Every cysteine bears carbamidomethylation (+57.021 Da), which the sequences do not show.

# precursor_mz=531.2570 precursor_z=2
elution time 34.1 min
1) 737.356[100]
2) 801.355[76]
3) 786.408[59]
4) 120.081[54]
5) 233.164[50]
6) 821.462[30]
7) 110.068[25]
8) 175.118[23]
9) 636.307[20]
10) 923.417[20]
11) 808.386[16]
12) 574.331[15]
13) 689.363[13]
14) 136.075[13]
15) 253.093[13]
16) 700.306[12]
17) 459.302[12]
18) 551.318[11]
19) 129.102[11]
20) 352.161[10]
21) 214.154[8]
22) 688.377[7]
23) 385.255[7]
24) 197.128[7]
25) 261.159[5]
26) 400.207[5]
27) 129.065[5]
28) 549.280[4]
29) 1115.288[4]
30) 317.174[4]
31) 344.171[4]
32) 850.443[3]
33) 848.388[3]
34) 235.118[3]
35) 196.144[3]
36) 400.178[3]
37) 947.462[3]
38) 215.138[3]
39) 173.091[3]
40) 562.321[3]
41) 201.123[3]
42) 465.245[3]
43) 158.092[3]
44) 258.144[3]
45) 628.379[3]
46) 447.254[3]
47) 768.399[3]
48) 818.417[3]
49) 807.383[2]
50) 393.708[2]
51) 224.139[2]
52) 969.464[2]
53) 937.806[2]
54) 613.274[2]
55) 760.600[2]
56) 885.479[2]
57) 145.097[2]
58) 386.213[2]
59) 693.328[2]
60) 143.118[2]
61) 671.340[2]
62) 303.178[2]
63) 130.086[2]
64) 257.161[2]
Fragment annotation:
y1 +R	175.12
y2 +Q	303.18
y4 +YM(ox)	613.27
y5 +S	700.31
y6 +T	801.36
b2 +FI	261.16
y1-NH3	158.09
y3-CH4SO	386.21
y4-CH4SO	549.28
y5-CH4SO	636.31
y6-CH4SO	737.36
y7-CH4SO	850.44
a2	233.16
imm(F)	120.08
imm(Y)	136.08
Likeliest peptide: FITSYM(ox)QR
Assignment confidence: 0.99
PTMs: oxidation on M6 | Chemical formula: C47H72N12O14S | Calculated monoisotopic mass: 1060.5012 Da | Error: -1.6 ppm | Explained intensity: 51% | Bonds covered: 5 of 7 | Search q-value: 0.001 | Protein: Ndr family, putative (A0A3Q0KBB7) | Protein's organism: Schistosoma mansoni | Measured neutral mass: 1060.499 Da | Order not fixed by the main ion series: F1-I2, Y5-M6
Further peaks fit a co-eluting peptide: QIIVDHVPDDGVKR (3+, m/z 530.96): y4 459.30, y5 574.33, y7 786.41, y8 885.48

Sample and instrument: Organism of origin: Schistosoma mansoni. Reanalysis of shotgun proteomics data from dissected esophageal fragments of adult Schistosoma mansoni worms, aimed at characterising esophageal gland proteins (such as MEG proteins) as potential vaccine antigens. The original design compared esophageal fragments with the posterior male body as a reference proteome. Experimental condition: material: esophageal fragment of adult worm; time: adult, 45 days after mouse infection. Protease used: trypsin. MS instrument: Q Exactive HF.